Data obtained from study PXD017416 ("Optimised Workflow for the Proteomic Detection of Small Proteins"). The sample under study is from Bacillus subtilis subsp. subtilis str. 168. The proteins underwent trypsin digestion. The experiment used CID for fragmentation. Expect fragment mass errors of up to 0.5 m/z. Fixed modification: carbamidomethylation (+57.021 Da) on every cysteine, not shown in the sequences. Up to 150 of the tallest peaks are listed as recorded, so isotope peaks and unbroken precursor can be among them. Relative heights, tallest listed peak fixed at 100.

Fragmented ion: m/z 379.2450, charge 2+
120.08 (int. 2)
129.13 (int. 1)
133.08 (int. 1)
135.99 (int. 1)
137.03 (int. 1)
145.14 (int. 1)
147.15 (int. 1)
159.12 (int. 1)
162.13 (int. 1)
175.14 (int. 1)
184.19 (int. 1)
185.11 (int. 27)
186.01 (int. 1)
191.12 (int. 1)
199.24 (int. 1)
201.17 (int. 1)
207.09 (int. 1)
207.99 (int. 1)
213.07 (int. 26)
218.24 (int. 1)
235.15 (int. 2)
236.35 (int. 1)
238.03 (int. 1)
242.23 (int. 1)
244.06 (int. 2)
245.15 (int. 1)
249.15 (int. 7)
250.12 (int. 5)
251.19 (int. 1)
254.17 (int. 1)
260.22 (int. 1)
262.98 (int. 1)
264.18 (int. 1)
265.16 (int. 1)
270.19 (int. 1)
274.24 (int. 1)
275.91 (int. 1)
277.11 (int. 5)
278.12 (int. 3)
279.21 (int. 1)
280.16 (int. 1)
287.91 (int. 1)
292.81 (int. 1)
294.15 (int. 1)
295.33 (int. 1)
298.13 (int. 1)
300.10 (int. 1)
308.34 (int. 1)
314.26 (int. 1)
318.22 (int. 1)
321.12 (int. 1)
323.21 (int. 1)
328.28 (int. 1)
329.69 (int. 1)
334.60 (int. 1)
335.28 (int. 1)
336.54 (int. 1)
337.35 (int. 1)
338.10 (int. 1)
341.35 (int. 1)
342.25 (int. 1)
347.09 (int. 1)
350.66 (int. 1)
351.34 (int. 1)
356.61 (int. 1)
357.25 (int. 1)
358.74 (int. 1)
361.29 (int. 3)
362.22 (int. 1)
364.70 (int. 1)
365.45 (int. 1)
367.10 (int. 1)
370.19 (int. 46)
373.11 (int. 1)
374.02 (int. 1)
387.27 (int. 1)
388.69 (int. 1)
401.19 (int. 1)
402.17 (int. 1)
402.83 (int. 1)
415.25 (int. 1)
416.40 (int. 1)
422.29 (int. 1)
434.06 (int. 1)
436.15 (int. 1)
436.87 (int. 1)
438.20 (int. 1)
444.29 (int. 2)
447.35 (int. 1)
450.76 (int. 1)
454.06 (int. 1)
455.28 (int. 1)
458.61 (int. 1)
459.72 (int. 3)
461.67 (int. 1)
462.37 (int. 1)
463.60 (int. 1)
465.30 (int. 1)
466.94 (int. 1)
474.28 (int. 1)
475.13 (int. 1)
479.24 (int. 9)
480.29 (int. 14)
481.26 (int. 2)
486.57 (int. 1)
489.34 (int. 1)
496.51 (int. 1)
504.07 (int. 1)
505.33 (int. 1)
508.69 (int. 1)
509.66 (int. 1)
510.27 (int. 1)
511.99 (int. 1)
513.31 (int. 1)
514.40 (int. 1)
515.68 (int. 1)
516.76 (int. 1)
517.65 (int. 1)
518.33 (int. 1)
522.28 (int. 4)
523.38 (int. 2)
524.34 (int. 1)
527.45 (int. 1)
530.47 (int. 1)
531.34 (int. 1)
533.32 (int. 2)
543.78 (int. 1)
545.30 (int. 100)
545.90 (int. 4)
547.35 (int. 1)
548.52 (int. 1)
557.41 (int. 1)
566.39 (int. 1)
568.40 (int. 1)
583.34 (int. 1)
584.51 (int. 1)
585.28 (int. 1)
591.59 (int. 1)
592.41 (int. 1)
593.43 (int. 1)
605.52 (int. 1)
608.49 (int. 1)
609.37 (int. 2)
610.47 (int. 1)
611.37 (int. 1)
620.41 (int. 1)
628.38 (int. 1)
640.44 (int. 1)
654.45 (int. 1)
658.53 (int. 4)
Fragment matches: {"545.30": "y5", "370.19": "precursor-H2O 2+", "185.11": "a2", "213.07": "b2", "658.53": "y6", "444.29": "y4", "244.06": "y2"}
Likeliest peptide: VITSIPK
Conf.: 90%
Could also be: none in contention
Calculated mass: 756.4745 Da
Backbone bonds with an ion: 4 of 6
Measured neutral mass: 756.475 Da
Order not shown by the fragments: S4-I5, P6-K7